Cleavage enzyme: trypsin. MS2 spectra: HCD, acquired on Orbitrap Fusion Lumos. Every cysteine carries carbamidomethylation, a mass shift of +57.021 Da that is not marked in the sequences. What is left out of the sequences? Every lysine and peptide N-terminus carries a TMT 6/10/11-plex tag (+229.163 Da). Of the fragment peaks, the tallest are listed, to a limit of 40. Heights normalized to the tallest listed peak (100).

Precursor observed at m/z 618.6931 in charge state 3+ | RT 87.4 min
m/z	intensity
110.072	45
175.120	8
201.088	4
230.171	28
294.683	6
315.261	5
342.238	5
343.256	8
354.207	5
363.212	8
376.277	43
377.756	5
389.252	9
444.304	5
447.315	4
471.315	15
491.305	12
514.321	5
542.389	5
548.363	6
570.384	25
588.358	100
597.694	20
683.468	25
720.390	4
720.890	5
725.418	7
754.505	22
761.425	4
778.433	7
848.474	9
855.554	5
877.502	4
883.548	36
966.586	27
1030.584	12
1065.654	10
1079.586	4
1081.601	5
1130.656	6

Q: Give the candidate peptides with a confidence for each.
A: LQVLAEM(ox)VHPDK
Reliability: 0.99
Other possibilities: -

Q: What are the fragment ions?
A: 110.072 = Imm-H, 201.088 = AE internal, 230.171 = cleaved tag, 294.683 = y3++, 315.261 = a1+, 343.256 = b1+, 354.207 = y4-H2O++, 363.212 = y4++, 376.277 = y1+, 471.315 = b2+, 491.305 = y2+, 542.389 = a3+, 570.384 = b3+, 588.358 = y3+, 683.468 = b4+, 725.418 = y4+, 754.505 = b5+, 855.554 = a6+, 883.548 = b6+, 966.586 = b7-CH4SO+, 1030.584 = b7+, 1065.654 = b8-CH4SO+

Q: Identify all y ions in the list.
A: y1, y2, y3 and y4.